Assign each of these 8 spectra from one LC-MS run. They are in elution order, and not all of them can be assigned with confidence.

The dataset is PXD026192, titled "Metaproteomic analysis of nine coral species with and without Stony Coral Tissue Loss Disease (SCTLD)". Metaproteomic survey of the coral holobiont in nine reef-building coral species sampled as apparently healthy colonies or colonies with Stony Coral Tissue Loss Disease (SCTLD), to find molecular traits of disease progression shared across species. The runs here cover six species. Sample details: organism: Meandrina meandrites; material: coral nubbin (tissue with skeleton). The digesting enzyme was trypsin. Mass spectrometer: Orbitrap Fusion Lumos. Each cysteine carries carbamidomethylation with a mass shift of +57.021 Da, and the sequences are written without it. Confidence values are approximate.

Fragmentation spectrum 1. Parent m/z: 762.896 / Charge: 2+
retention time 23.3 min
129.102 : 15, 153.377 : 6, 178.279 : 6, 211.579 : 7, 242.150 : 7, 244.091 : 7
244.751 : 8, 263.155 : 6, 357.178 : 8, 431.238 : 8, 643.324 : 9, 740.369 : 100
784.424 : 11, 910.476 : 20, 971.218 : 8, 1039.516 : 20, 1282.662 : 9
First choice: unidentified

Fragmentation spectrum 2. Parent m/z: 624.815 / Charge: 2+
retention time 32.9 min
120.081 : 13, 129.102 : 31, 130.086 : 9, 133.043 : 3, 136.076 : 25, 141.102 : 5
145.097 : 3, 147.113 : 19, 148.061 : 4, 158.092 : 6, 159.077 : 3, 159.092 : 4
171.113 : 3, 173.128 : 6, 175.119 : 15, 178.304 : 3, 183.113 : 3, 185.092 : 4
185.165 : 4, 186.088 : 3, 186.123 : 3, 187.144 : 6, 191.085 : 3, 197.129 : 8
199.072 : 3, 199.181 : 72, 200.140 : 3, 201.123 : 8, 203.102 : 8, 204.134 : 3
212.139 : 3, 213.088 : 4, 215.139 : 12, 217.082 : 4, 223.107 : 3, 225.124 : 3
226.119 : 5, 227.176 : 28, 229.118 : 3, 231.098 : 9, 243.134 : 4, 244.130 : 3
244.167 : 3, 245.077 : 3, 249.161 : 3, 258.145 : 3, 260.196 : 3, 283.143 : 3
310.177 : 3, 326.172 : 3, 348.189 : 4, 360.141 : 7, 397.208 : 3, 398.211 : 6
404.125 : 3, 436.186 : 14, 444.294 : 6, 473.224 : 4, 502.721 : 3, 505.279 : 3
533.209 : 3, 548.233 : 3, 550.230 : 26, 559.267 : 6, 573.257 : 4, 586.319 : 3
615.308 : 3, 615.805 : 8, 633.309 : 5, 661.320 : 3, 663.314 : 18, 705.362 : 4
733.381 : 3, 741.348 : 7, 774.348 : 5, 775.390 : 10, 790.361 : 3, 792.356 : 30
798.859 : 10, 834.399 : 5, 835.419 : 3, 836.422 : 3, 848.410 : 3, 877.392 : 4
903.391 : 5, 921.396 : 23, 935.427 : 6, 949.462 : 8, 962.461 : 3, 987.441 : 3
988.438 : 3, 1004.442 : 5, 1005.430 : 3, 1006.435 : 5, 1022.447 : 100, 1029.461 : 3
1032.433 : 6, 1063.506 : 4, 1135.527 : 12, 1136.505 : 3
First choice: unknown

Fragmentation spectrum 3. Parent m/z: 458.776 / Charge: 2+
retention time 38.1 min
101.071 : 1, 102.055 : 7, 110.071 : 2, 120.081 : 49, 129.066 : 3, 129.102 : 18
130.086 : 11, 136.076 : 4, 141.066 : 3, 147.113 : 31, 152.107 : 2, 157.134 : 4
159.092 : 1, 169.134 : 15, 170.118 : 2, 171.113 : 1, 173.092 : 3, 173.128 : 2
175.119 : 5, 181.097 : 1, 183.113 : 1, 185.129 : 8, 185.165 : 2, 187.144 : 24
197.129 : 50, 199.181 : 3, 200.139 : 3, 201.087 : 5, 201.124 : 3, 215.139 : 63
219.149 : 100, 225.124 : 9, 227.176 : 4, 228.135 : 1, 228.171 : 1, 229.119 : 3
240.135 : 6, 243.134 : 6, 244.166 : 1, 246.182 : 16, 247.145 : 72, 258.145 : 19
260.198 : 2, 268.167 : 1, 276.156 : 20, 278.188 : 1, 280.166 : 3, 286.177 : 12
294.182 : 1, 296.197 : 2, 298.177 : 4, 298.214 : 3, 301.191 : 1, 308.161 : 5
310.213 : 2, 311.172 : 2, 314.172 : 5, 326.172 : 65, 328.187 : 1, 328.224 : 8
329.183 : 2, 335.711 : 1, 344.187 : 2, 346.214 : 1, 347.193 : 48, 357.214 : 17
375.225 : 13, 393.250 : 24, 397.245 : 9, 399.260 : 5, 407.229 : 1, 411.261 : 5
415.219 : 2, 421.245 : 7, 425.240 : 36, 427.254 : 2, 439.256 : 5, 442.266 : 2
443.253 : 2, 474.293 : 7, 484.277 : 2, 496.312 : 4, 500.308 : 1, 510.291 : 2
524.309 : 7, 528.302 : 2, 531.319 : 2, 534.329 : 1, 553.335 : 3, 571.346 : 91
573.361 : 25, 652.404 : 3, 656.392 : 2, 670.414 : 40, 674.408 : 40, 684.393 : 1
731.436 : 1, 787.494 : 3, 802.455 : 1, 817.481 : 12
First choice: unassigned

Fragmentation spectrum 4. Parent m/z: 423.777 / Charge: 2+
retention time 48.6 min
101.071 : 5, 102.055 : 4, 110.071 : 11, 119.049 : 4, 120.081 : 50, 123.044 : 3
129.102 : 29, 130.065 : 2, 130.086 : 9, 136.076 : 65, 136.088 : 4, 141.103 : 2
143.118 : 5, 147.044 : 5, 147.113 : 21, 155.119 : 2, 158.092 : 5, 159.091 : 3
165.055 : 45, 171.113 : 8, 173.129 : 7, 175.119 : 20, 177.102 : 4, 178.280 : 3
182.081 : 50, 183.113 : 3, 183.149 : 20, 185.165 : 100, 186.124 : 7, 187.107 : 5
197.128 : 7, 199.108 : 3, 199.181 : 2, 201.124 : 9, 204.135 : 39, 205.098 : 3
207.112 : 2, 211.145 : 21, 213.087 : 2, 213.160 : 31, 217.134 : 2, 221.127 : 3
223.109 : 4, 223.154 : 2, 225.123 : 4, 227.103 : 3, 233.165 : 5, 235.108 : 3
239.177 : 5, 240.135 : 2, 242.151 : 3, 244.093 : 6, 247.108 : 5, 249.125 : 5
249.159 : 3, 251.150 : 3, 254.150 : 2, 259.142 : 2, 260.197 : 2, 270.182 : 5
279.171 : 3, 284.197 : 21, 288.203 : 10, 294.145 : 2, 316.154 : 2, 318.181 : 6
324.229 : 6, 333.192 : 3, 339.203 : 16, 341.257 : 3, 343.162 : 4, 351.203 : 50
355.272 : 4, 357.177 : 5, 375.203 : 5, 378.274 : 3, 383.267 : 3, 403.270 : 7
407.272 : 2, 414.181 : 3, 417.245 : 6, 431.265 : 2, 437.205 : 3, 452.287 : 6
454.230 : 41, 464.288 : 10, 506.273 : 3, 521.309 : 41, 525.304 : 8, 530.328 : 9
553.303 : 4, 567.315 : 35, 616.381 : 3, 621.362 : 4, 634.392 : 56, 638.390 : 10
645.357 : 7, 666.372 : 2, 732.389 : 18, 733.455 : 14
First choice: IVIGLFGK, firm, 98%
Backbone bonds with an ion: 7 of 7
What each peak is: a2+ 185.17, y6+ 634.39, Imm-F 120.08, y3+ 351.20, y5+ 521.31, y2+ 204.14, b2+ 213.16, y1-H2O+ 129.10, IGL internal 284.20, y1+ 147.11, y7+ 733.46, y4+ 464.29, y1-NH3+ 130.09, y2-H2O+ 186.12, GLF internal 318.18, GLFG internal 375.20, VIG internal 270.18, y2-NH3+ 187.11, a4+ 355.27, y3-H2O+ 333.19, b4+ 383.27, IGLF internal 431.27

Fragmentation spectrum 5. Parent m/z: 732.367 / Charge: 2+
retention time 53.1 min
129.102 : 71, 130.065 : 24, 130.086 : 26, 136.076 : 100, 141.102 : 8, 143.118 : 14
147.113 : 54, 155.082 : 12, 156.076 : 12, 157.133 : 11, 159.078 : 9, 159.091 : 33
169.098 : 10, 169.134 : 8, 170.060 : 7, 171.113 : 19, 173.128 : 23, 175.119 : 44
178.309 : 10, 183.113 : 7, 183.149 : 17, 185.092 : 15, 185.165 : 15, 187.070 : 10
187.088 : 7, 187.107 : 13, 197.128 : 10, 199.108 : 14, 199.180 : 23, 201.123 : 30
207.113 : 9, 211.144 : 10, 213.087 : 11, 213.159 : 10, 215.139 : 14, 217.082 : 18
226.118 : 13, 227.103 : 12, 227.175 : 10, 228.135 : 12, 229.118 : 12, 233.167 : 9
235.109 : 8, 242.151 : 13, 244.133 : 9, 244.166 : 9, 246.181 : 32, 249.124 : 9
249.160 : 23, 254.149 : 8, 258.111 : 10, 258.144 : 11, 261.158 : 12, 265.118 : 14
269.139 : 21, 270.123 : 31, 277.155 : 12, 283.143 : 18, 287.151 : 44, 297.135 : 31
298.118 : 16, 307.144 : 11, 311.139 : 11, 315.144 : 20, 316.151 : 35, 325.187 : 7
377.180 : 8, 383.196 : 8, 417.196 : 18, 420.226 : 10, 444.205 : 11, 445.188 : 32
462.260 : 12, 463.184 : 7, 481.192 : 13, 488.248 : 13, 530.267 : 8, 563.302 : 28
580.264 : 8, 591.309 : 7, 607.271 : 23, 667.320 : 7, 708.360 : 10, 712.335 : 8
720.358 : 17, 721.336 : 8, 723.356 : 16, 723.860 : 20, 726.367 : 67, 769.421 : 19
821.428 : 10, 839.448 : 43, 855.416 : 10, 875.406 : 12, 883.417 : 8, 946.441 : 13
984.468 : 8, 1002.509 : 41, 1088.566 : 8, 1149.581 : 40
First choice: QWFYIYTSEVK, firm, 99%
Backbone bonds with an ion: 8 of 10
What each peak is: Imm-Y 136.08, y1-H2O+ 129.10, y6+ 726.37, y1+ 147.11, a2+ 287.15, y7+ 839.45, y8+ 1002.51, y9+ 1149.58, SEV internal 316.15, Imm-W 159.09, b3-NH3+ 445.19, y2+ 246.18, b2-H2O+ 297.14, EV-CO internal 201.12, y5+ 563.30, y1-NH3+ 130.09, YI-CO internal 249.16, b4-H2O+ 607.27, prec-H2O++ isotope 723.86, b2+ 315.14, TSEV internal 417.20, SE internal 217.08, FY-CO internal 283.14, b5-H2O+ 720.36, b2-NH3+ 298.12, prec-H2O++ 723.36, YT internal 265.12, YTSE internal 481.19, EV internal 229.12, y4+ 462.26, YI internal 277.16, FY internal 311.14, b3-H2O+ 444.21, y6-H2O+ 708.36, y7-H2O+ 821.43, y7++ 420.23, b6-H2O+ 883.42, b7-H2O+ 984.47, b5-NH3+ 721.34

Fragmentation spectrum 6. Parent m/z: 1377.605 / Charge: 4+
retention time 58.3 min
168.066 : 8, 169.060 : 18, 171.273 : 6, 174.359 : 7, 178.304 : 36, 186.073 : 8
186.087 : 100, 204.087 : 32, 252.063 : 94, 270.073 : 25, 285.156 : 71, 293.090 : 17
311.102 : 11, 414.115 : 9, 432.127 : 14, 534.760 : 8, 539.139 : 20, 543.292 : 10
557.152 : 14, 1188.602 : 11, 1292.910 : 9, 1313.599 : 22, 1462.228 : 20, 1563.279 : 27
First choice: none found

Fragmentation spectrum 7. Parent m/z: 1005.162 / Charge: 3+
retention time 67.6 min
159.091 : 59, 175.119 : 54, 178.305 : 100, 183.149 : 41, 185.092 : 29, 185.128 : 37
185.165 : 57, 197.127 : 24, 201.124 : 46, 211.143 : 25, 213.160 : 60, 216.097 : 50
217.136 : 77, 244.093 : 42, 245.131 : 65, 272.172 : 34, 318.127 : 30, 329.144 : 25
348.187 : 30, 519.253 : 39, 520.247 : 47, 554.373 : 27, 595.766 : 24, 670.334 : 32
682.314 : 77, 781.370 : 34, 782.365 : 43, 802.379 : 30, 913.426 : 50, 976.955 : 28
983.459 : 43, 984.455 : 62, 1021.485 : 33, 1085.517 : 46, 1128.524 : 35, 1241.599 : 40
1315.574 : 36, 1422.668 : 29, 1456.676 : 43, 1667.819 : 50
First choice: not identified

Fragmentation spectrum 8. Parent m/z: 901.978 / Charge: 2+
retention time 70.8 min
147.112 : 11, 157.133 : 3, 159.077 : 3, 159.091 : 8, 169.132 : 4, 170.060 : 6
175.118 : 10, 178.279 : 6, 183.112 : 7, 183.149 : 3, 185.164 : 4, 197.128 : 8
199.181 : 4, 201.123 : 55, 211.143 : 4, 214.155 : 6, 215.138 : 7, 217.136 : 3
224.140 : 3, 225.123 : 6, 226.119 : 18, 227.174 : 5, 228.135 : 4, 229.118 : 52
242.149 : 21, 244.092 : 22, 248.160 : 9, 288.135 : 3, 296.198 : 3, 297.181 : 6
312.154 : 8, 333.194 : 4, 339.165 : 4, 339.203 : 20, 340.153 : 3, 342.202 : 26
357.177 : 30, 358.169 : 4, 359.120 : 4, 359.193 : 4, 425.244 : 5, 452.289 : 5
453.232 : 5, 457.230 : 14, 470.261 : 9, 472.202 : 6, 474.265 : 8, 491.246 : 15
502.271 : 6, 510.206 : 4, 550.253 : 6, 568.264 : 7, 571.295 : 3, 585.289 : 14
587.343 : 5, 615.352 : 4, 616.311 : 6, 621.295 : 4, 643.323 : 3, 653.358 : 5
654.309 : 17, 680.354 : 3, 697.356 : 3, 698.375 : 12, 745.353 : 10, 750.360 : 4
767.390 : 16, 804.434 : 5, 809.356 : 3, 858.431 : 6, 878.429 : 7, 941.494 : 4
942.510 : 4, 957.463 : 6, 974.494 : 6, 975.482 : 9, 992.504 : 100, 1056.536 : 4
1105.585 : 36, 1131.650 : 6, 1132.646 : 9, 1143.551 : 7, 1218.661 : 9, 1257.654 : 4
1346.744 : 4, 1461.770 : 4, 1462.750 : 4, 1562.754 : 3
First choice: none found